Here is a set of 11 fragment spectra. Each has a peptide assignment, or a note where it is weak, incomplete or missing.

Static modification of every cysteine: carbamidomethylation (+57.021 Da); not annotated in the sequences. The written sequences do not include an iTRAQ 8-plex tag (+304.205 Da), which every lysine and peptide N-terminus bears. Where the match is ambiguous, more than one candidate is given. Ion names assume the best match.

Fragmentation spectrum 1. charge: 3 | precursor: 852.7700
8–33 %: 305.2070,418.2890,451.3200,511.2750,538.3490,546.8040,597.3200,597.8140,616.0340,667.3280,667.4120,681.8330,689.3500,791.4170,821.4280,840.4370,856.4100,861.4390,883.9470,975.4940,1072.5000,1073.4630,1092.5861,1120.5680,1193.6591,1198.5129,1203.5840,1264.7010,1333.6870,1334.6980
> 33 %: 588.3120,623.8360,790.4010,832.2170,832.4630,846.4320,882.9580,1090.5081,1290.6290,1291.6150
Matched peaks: y6 = 689.35; y7 +T = 790.40; y8 +A = 861.44; y9 +N = 975.49; y10 +D = 1090.51; y11 +I = 1203.58; y12 +S = 1290.63; b1 +I = 418.29; b7 = 1092.59; b8 +T = 1193.66; b9 +A = 1264.70; y10-H2O = 1072.50; b10-H2O = 1333.69; parent-NH3+++ = 846.43; b10-H2O 13C = 1334.70
Plausible peptides: {"ILVM[Oxidation]DEATASIDNATDSAIQR at M+2": "99%"}

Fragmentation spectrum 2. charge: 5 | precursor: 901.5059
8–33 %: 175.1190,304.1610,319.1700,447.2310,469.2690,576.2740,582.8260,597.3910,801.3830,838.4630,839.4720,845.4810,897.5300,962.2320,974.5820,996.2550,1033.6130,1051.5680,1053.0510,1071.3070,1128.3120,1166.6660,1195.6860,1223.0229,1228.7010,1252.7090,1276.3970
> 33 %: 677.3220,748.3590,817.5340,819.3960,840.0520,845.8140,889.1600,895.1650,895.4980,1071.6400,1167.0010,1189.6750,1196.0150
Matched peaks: y1 +R = 175.12; y3 +SG = 319.17; y4 +Q = 447.23; y5 +E = 576.27; y6 +T = 677.32; y7 +A = 748.36; y8 +A = 819.40; b5 = 838.46; b7 +VN = 1051.57; b19+++ = 962.23; b21+++ +TI = 1033.61; b22+++ +I = 1071.31; b26+++ = 1166.67; b27+++ +S = 1195.69; b28+++ +V = 1228.70; y8-H2O = 801.38; b5 13C = 839.47; b22+++ 13C = 1071.64; b26+++ 13C = 1167.00; b27+++ 13C = 1196.02
Plausible peptides: {"GTFDLVNILADLSKDKGAITIIGGGDSVAATEQSGR at M+1": "90%"}

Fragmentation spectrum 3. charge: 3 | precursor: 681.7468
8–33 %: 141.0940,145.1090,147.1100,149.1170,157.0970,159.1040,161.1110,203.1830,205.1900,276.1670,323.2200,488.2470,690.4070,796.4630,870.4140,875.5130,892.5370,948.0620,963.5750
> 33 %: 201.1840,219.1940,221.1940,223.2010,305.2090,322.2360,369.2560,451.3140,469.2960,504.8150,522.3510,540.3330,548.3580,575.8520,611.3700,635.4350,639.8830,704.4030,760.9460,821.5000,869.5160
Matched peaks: y1 +K = 451.31; y2 +A = 522.35; y3 +L = 635.44; y5 +GE = 821.50; y6 +A = 892.54; y7 +A = 963.58; b1++ +K = 369.26; b3++ +AE = 469.30; b4++ +A = 504.82; b5++ +A = 540.33; b6++ +A = 575.85; b7++ +A = 611.37; b8++ +G = 639.88; b9++ +E = 704.40; b10++ +L = 760.95; b11++ +A = 796.46; y6-NH3 = 875.51; cleaved tag = 305.21
Plausible peptides: {"KAEAAAAGELAK at M+1": "99%"}

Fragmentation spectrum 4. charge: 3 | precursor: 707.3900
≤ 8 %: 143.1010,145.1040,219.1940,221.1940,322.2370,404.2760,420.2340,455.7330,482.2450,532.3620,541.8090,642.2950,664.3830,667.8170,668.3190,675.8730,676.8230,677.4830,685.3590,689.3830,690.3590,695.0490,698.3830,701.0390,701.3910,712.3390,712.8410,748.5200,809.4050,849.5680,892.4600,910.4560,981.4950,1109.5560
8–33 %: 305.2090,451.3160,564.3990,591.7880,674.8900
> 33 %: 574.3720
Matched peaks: y1 +K = 451.32; y2 +L = 564.40; y3 +L = 677.48; y4 +A = 748.52; y5 +T = 849.57; b5 = 809.41; b6 +T = 910.46; b7 +A = 981.50; cleaved tag = 305.21
Plausible peptides: {"ATM[Oxidation]NATANSSTALLK at M+2": "85%", "ATM[Oxidation]NATAN[Deamidated]SSTALLK at M+1": "10%"}

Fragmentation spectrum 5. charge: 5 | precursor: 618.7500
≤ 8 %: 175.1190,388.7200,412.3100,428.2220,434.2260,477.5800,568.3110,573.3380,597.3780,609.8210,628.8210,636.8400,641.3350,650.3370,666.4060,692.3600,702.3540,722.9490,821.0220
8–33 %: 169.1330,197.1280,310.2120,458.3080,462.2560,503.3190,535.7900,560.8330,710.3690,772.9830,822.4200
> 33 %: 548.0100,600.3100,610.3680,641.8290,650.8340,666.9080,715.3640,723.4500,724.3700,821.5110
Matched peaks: y1 +R = 175.12; y4 +GII = 458.31; y5 +D = 573.34; y6++ +K = 503.32; y7++ +D = 560.83; y8++ +V = 610.37; y9++ +L = 666.91; y10++ +I = 723.45; y11++ +V = 772.98; y12++ +P = 821.51; y12+++ = 548.01; b4++ = 388.72; b5++ +F = 462.26; b6++ +F = 535.79; b7++ +E = 600.31; b8++ +T = 650.83; b9++ +F = 724.37; b8-H2O++ = 641.83; b9-H2O++ = 715.36; int. PV-CO = 169.13; int. PV = 197.13; int. PVI = 310.21
Plausible peptides: {"RM[Oxidation]PAFFETFPVILVDKDGIIR at M+1": "95%"}

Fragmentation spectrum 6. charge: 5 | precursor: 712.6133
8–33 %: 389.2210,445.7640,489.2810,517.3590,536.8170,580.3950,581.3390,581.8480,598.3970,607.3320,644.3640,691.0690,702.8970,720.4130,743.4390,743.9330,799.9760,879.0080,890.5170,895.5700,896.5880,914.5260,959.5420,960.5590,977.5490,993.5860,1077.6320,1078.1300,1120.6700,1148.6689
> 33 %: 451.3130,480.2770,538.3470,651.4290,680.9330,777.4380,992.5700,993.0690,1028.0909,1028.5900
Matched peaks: y1 +K = 451.31; y2 +S = 538.35; y3 +L = 651.43; y8 = 1148.67; y11++ +ISH = 743.44; y12++ +I = 799.98; y14++ +SA = 879.01; y15++ +A = 914.53; y17++ +GV = 992.57; y18++ +A = 1028.09; y19++ +V = 1077.63; b3 +STN = 607.33; b4 +I = 720.41; b5 +G = 777.44; b6 +I = 890.52; b7 +S = 977.55; b7-H2O = 959.54; y17++ 13C = 993.07; y18++ 13C = 1028.59; y19++ 13C = 1078.13
Plausible peptides: {"STNIGISLASGVVAGVASAIISHPADTLLSK at M+1": "99%"}

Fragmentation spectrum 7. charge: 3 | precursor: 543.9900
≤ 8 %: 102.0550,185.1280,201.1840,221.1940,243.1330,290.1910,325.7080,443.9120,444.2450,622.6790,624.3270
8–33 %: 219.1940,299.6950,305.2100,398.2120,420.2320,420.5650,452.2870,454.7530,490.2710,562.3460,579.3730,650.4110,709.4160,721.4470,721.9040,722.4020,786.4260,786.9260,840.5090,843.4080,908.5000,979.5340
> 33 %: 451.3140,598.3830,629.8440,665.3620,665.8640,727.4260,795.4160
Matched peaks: y1 +K = 451.31; y2 +Q = 579.37; y2++ = 290.19; y3 +A = 650.41; y3++ = 325.71; y4 +A = 721.45; b4 = 795.42; b5 +L = 908.50; b6 +A = 979.53; y2-NH3 = 562.35; immonium E = 102.06; cleaved tag = 305.21
Plausible peptides: {"VDFELAAQK at M+1": "99%"}

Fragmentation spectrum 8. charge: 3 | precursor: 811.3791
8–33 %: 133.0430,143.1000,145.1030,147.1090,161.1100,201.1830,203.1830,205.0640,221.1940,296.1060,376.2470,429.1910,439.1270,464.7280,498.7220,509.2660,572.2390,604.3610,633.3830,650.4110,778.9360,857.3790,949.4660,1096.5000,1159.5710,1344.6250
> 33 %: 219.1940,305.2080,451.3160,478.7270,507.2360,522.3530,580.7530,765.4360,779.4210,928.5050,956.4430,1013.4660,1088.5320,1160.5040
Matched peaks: y1 +K = 451.32; y2 +A = 522.35; y3 +Q = 650.41; y4 +D = 765.44; y5 +Y = 928.51; y6 +C = 1088.53; y7 +A = 1159.57; b5 = 857.38; b6 +V = 956.44; b7 +G = 1013.47; b8 +M[Oxidation] = 1160.50; b10 +LA = 1344.63; y3-NH3 = 633.38; b8-CH4SO = 1096.50; int. GM[Oxidation] = 205.06; int. CYD = 439.13; immonium C(cam) = 133.04
Plausible peptides: {"GMSM[Dioxidation]NVGM[Oxidation]LACYDQAK": "55%", "GM[Dioxidation]SMNVGM[Oxidation]LACYDQAK": "35%"}

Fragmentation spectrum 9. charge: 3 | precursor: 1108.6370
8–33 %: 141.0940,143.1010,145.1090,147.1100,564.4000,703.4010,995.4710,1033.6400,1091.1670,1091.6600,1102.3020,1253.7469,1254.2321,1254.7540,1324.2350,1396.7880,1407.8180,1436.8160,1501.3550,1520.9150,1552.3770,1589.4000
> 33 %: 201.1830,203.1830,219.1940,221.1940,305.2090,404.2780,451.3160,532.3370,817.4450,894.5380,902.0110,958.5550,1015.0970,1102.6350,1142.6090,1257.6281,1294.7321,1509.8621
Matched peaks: y1 +K = 451.32; y2 +I = 564.40; y5 +GCL = 894.54; y9 = 1294.73; y10 +L = 1407.82; y11 +L = 1520.92; y13++ +LK = 1033.64; y14++ +D = 1091.17; y17++ +PLD = 1253.75; b1 +V = 404.28; b2 +Q = 532.34; b4 +GN = 703.40; b5 +N = 817.45; b8 +PLD = 1142.61; b9 +D = 1257.63; b11++ +LK = 902.01; b12++ +L = 958.56; b13++ +L = 1015.10; b21++ = 1436.82; parent-H2O+++ = 1102.30; parent-NH3+++ = 1102.64; y14++ 13C = 1091.66
Plausible peptides: {"VQGNNPLDDLKLLGETIGCLIK at M+1": "99%"}

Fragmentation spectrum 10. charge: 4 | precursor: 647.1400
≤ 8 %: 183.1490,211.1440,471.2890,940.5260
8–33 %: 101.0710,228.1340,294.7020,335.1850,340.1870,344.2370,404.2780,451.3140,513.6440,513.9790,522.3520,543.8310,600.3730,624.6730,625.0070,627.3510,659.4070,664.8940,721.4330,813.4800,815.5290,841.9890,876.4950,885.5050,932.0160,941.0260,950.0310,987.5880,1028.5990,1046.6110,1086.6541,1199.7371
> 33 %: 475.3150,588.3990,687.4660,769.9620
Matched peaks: y1 +K = 451.31; y2 +A = 522.35; y3 +H = 659.41; y6 +TNL = 987.59; y7 +V = 1086.65; y7++ = 543.83; y8 +I = 1199.74; y8++ = 600.37; y9++ +E = 664.89; y10++ +L = 721.43; y11++ +P = 769.96; y11+++ = 513.64; y12++ +S = 813.48; y13++ +G = 841.99; y14++ +S = 885.51; b1 +V = 404.28; b2 +A = 475.32; b3 +L = 588.40; b4 +V = 687.47; b5 +Q = 815.53; b8 +SGS = 1046.61; y14-H2O++ = 876.50; y15-H2O++ = 940.53; y15-NH3++ = 941.03; b8-H2O = 1028.60; int. PL-CO = 183.15; int. PL = 211.14; int. VQ = 228.13; int. PLE = 340.19; immonium Q = 101.07; y11+++ 13C = 513.98
Plausible peptides: {"VALVQSGSPLEIVTNLHAK at M+1": "99%"}

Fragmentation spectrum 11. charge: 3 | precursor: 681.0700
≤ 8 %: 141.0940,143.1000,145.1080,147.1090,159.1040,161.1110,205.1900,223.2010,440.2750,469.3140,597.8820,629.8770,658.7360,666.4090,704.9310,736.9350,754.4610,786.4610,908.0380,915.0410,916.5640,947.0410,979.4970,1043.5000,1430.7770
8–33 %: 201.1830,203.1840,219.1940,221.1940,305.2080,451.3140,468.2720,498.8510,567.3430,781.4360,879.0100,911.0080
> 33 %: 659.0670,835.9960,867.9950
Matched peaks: y1 +K = 451.31; y3++ +LK = 498.85; y5++ +M[Oxidation]D = 629.88; y7++ +VD = 736.94; y8++ +V = 786.46; b1 +Y = 468.27; b2 +V = 567.34; b3 +V = 666.41; b4 +D = 781.44; b6 +M[Oxidation]D = 1043.50; y5-CH4SO++ = 597.88; y7-CH4SO++ = 704.93; y8-CH4SO++ = 754.46; b6-CH4SO = 979.50; a1 = 440.28; parent-CH4SO+++ = 659.07; cleaved tag = 305.21
Plausible peptides: {"YVVDM[Oxidation]DLKK at M+2": "99%"}

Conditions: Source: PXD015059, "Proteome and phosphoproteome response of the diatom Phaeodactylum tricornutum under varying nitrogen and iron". The biological source of the sample is Phaeodactylum tricornutum. The proteins were cleaved with trypsin. Spectra from LTQ Orbitrap Velos.